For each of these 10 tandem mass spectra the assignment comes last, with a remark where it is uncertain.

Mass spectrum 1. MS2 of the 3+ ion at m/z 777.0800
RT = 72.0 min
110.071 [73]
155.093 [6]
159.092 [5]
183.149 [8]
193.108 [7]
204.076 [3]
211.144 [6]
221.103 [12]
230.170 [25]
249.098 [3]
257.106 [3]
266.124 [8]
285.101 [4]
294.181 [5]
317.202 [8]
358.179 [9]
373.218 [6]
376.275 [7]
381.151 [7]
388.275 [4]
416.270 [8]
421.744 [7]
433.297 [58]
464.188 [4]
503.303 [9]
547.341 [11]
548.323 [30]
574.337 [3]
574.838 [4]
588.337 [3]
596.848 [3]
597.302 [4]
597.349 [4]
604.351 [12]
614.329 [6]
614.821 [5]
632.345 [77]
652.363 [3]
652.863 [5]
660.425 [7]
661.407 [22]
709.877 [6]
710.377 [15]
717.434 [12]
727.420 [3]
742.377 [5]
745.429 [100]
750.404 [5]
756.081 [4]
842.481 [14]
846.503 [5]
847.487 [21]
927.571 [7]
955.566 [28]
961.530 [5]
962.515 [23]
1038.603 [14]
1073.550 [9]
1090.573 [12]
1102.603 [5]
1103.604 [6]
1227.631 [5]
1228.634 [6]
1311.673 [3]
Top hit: [TMT6plex]-SVSELPIM[Oxidation]HQDWLN[Deamidated]GK[TMT6plex], 99%
Explained intensity: 80%
Assigned peaks: 376.28 [y1] | 433.30 [y2] | 548.32 [y3] | 661.41 [y4] | 847.49 [y5] | 962.52 [y6] | 1090.57 [y7] | 1227.63 [y8] | 317.20 [b1] | 416.27 [b2] | 503.30 [b3] | 632.35 [b4] | 745.43 [b5] | 842.48 [b6] | 955.57 [b7] | 1102.60 [b8] | 1073.55 [y7-NH3] | 727.42 [b5-H2O] | 1038.60 [b8-CH4SO] | 388.28 [a2] | 604.35 [a4] | 717.43 [a5] | 927.57 [a7] | 183.15 [int LP-CO] | 211.14 [int LP] | 257.11 [int M[Oxidation]H-CO] | 266.12 [int HQ] | 285.10 [int M[Oxidation]H] | 358.18 [int PIM[Oxidation]] | 381.15 [int HQD] | 110.07 [immonium H] | 159.09 [immonium W] | 230.17 [tag ion] | 1103.60 [b8 M+1] | 1228.63 [y8 M+1]

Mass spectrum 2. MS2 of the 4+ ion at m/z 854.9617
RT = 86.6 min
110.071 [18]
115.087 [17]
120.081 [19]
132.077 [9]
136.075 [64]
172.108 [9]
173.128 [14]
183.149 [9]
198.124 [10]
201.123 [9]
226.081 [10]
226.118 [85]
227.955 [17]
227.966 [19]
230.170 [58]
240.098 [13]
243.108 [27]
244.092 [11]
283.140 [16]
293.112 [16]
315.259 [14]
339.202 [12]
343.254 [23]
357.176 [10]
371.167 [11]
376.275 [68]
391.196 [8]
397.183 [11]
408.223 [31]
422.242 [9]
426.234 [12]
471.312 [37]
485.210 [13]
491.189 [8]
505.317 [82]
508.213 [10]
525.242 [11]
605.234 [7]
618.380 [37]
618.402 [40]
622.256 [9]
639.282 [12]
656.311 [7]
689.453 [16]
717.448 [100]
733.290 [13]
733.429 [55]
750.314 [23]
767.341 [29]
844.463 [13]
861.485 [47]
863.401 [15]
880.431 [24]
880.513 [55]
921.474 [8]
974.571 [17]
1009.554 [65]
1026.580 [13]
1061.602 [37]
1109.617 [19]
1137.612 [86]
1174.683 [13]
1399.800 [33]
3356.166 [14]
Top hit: [TMT6plex]-IQFVYEQPGQNQNQIPQISIQDLEK[TMT6plex] at M+1, 85%
Explained intensity: 79%
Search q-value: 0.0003
Species: Drosophila melanogaster
Assigned peaks: 376.28 [y1] | 505.32 [y2] | 618.40 [y3] | 733.43 [y4] | 861.49 [y5] | 974.57 [y6] | 1061.60 [y7] | 1174.68 [y8] | 1399.80 [y10] | 343.25 [b1] | 471.31 [b2] | 618.38 [b3] | 717.45 [b4] | 880.51 [b5] | 1009.55 [b6] | 1137.61 [b7] | 844.46 [y5-NH3] | 422.24 [y5-H2O^2+] | 315.26 [a1] | 689.45 [a4] | 1109.62 [a7] | 173.13 [int IS-CO] | 198.12 [int QP-CO] | 201.12 [int IS] | 226.12 [int QP] | 243.11 [int QN] | 244.09 [int QD] | 283.14 [int QPG] | 293.11 [int YE] | 339.20 [int QIP] | 357.18 [int IQD] | 371.17 [int QNQ] | 397.18 [int PGQN] | 426.23 [int PQIS] | 485.21 [int QNQN] | 525.24 [int PGQNQ] | 639.28 [int PGQNQN] | 120.08 [immonium F] | 136.08 [immonium Y] | 230.17 [tag ion]

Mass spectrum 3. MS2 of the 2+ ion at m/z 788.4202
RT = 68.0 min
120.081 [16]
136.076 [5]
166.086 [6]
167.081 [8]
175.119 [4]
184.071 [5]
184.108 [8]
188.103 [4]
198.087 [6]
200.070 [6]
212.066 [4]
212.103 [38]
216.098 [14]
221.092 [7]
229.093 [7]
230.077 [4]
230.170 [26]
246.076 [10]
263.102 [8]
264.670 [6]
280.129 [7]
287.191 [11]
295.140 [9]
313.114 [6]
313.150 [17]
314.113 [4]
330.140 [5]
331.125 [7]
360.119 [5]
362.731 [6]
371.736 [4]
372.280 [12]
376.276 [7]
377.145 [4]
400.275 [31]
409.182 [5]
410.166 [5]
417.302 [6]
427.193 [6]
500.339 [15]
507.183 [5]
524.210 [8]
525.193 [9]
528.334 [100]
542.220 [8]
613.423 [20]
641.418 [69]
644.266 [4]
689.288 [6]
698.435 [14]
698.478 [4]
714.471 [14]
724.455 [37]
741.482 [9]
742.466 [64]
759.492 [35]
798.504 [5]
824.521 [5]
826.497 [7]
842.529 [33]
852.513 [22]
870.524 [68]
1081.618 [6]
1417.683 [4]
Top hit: [TMT6plex]-GLQLTQPNTNNF, 99%
Explained intensity: 75%
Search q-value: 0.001
Species: Drosophila melanogaster
Assigned peaks: 166.09 [y1] | 280.13 [y2] | 287.19 [b1] | 400.28 [b2] | 528.33 [b3] | 641.42 [b4] | 742.47 [b5] | 870.52 [b6] | 1081.62 [b8] | 263.10 [y2-NH3] | 377.15 [y3-NH3] | 689.29 [y6-NH3] | 724.46 [b5-H2O] | 852.51 [b6-H2O] | 372.28 [a2] | 500.34 [a3] | 613.42 [a4] | 714.47 [a5] | 842.53 [a6] | 184.11 [int PN-CO] | 188.10 [int NT-CO] | 198.09 [int NT-H2O] | 212.10 [int PN] | 216.10 [int NT] | 229.09 [int NN] | 295.14 [int PNT-H2O] | 313.15 [int PNT] | 330.14 [int NTN] | 427.19 [int PNTN] | 120.08 [immonium F] | 230.17 [tag ion]

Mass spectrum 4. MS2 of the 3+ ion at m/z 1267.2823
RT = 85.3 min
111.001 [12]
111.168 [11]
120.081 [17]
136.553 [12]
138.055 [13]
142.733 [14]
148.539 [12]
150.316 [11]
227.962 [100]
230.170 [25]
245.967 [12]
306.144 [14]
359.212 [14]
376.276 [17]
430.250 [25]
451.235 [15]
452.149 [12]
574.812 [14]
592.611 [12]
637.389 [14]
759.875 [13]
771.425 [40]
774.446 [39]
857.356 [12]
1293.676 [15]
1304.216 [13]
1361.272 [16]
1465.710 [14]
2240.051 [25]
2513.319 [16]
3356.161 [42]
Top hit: [TMT6plex]-EAPPFPTFYGEPQQDGDDVWYEQVHNFK[TMT6plex] at M+1, 90%
Explained intensity: 35%
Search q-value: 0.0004
Species: Drosophila melanogaster
Assigned peaks: 376.28 [y1] | 637.39 [y3] | 774.45 [y4] | 1293.68 [y8] | 359.21 [b1] | 430.25 [b2] | 771.43 [b5] | 1465.71 [b11] | 120.08 [immonium F] | 230.17 [tag ion]

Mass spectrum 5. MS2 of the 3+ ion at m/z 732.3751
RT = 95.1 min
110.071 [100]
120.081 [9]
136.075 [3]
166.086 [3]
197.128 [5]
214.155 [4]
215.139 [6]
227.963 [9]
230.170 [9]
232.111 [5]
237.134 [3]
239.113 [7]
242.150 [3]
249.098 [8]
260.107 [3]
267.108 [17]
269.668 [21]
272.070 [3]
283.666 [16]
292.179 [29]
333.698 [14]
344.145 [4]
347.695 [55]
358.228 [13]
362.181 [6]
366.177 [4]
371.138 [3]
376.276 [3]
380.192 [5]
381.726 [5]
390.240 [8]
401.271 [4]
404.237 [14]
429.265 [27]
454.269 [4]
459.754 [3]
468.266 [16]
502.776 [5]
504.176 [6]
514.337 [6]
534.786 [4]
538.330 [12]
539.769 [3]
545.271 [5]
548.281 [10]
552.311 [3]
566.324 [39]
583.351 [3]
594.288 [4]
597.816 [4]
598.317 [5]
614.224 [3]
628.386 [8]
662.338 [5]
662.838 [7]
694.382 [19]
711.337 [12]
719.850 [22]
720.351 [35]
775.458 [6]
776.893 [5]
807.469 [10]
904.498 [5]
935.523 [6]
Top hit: [TMT6plex]-QAHQIQC[Carbamidomethyl]VEDLVHEIF, 99%
Explained intensity: 76%
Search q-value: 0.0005
Species: Drosophila melanogaster
Assigned peaks: 166.09 [y1] | 545.27 [y4] | 358.23 [b1] | 429.27 [b2] | 566.32 [b3] | 283.67 [b3^2+] | 694.38 [b4] | 347.70 [b4^2+] | 807.47 [b5] | 404.24 [b5^2+] | 935.52 [b6] | 468.27 [b6^2+] | 548.28 [b7^2+] | 597.82 [b8^2+] | 662.34 [b9^2+] | 719.85 [b10^2+] | 459.75 [b6-NH3^2+] | 539.77 [b7-NH3^2+] | 711.34 [b10-NH3^2+] | 401.27 [a2] | 538.33 [a3] | 214.16 [int QI-CO] | 232.11 [int C[Carbamidomethyl]V-CO] | 237.13 [int VH] | 239.11 [int HE-CO] | 242.15 [int QI] | 249.10 [int HE-H2O] | 260.11 [int C[Carbamidomethyl]V] | 267.11 [int HE] | 344.15 [int VED] | 362.18 [int HEI-H2O] | 366.18 [int VHE] | 380.19 [int HEI] | 504.18 [int C[Carbamidomethyl]VED] | 110.07 [immonium H] | 120.08 [immonium F] | 230.17 [tag ion] | 598.32 [b8^2+ M+1] | 662.84 [b9^2+ M+1] | 720.35 [b10^2+ M+1]

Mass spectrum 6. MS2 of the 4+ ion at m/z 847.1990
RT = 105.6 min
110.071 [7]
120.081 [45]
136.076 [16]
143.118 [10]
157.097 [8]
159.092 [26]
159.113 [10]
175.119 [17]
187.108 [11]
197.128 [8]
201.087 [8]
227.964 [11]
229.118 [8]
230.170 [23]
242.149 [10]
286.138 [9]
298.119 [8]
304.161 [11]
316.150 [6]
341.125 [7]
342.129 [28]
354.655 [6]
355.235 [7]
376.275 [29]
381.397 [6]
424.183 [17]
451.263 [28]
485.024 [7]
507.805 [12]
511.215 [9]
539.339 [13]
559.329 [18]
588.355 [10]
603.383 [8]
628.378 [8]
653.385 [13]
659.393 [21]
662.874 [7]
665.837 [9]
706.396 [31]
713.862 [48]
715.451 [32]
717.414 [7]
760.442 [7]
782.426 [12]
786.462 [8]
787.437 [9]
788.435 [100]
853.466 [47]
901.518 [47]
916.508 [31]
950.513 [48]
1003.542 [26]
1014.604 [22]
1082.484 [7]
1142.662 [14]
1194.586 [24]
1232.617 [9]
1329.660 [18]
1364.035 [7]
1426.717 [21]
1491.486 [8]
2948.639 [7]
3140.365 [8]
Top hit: [TMT6plex]-GSTIAEILQLTGVSVEMPPNDSPSETITLR at M+1, 90%
Explained intensity: 41%
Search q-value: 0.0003
Species: Drosophila melanogaster
Assigned peaks: 175.12 [y1] | 603.38 [y5] | 916.51 [y8] | 1003.54 [y9] | 1232.62 [y11] | 1329.66 [y12] | 1426.72 [y13] | 713.86 [y13^2+] | 588.36 [b4] | 659.39 [b5] | 788.44 [b6] | 901.52 [b7] | 1014.60 [b8] | 1142.66 [b9] | 760.44 [a6] | 316.15 [int SVE] | 355.24 [int ILQ] | 424.18 [int PPND] | 511.22 [int PPNDS] | 230.17 [tag ion]

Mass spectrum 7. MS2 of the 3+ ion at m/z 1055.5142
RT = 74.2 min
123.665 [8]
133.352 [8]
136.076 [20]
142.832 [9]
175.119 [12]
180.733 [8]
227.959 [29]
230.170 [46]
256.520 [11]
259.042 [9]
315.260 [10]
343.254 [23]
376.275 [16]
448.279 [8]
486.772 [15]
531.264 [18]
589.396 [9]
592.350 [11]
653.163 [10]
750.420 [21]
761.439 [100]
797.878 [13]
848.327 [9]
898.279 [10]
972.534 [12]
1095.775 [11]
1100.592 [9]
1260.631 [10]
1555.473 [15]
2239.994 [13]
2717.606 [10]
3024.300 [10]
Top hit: [TMT6plex]-IFVGDPNQC[Carbamidomethyl]GNYINC[Carbamidomethyl]VNGYGTSEK[TMT6plex], 90%
Explained intensity: 55%
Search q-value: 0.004
Species: Drosophila melanogaster
Assigned peaks: 376.28 [y1] | 592.35 [y3] | 750.42 [y5] | 343.25 [b1] | 589.40 [b3] | 761.44 [b5] | 972.53 [b7] | 1100.59 [b8] | 1260.63 [b9] | 315.26 [a1] | 136.08 [immonium Y] | 230.17 [tag ion]

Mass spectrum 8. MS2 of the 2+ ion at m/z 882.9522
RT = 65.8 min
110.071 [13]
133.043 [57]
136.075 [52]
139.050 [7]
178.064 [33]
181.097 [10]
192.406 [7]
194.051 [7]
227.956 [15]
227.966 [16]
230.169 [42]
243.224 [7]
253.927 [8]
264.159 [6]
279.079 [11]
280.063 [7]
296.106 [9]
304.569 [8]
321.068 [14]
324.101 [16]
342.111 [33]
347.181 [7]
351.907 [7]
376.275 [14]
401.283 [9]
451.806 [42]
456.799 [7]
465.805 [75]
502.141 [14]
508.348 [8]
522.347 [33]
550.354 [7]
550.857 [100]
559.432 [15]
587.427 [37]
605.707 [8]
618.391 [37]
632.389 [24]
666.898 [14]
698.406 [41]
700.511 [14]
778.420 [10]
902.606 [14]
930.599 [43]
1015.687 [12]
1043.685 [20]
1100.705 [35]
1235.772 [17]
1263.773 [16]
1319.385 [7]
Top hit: [TMT6plex]-K[TMT6plex]ITELGYC[Carbamidomethyl]C[Carbamidomethyl]Y, 90%
Explained intensity: 57%
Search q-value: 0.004
Species: Drosophila melanogaster
Assigned peaks: 342.11 [y2] | 502.14 [y3] | 587.43 [b1] | 700.51 [b2] | 930.60 [b4] | 1043.69 [b5] | 522.35 [b5^2+] | 1100.71 [b6] | 550.86 [b6^2+] | 1263.77 [b7] | 632.39 [b7^2+] | 324.10 [y2-H2O] | 559.43 [a1] | 902.61 [a4] | 1015.69 [a5] | 1235.77 [a7] | 321.07 [int C[Carbamidomethyl]C[Carbamidomethyl]] | 133.04 [immonium C(cam)] | 136.08 [immonium Y] | 230.17 [tag ion]

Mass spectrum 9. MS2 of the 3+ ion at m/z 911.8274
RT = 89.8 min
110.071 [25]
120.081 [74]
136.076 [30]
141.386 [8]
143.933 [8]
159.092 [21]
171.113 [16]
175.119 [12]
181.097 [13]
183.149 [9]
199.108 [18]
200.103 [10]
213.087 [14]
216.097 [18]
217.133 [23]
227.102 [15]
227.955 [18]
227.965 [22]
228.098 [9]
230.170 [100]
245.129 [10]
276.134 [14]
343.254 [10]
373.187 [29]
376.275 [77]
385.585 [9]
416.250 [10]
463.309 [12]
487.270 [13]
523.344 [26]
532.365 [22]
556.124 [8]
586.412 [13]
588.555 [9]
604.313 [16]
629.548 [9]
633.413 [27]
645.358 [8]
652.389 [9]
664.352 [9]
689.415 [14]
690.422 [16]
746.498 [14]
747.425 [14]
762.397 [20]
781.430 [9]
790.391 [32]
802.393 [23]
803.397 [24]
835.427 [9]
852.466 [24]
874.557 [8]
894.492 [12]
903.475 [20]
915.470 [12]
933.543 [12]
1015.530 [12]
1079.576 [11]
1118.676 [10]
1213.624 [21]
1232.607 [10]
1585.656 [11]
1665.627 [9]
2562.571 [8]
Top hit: [TMT6plex]-AGEWELGSTNEPLPFQLTGVK[TMT6plex] at M+2, 55% / [TMT6plex]-AGEWELGSTN[Deamidated]EPLPFQLTGVK[TMT6plex] at M+1, 35%
Deamidation and a 13C precursor both add about 1 Da.
Species: Drosophila melanogaster
Assigned peaks for the leading candidate: 376.28 [y1] | 532.37 [y3] | 633.41 [y4] | 746.50 [y5] | 874.56 [y6] | 1118.68 [y8] | 487.27 [b3] | 802.39 [b5] | 915.47 [b6] | 373.19 [int PFQ] | 120.08 [immonium F] | 159.09 [immonium W] | 230.17 [tag ion] | 803.40 [b5 M+1]

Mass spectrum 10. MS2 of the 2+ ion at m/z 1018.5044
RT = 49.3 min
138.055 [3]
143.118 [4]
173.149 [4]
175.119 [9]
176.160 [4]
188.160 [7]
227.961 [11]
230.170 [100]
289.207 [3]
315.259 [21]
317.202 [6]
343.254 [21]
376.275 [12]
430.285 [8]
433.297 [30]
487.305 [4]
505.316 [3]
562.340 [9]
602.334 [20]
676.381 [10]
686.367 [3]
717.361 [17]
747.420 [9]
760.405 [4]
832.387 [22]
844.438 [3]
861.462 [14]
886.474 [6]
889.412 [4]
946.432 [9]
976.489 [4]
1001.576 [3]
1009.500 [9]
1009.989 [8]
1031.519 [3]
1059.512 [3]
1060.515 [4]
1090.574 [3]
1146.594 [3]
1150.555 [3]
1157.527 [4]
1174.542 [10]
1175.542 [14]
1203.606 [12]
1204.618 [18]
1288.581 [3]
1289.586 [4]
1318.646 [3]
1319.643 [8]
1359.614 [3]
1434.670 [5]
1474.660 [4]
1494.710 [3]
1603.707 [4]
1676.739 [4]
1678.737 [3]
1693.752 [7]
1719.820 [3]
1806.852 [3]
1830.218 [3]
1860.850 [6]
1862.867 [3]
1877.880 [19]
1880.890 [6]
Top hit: [TMT6plex]-ISGDDDGGLDNANEGK[TMT6plex] at M+1, 99%
Explained intensity: 71%
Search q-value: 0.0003
Species: Drosophila melanogaster
Assigned peaks: 376.28 [y1] | 433.30 [y2] | 562.34 [y3] | 676.38 [y4] | 747.42 [y5] | 861.46 [y6] | 976.49 [y7] | 1146.59 [y9] | 1203.61 [y10] | 1318.65 [y11] | 343.25 [b1] | 430.29 [b2] | 487.31 [b3] | 602.33 [b4] | 717.36 [b5] | 832.39 [b6] | 889.41 [b7] | 946.43 [b8] | 1059.51 [b9] | 1174.54 [b10] | 1288.58 [b11] | 1359.61 [b12] | 844.44 [y6-NH3] | 315.26 [a1] | 1031.52 [a9] | 230.17 [tag ion] | 1060.52 [b9 M+1] | 1175.54 [b10 M+1] | 1204.62 [y10 M+1] | 1289.59 [b11 M+1] | 1319.64 [y11 M+1]

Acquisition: The sample is from Drosophila melanogaster. Conditions of this sample: material: embryos; time: 18-24 h after egg laying; extract: anti-HA immunoprecipitation; mixed conditions: BRWD3-HA IP and Oregon-R control IP, 3 replicates each. The sample was digested using trypsin. Instrument: Orbitrap Fusion; fragmentation: HCD.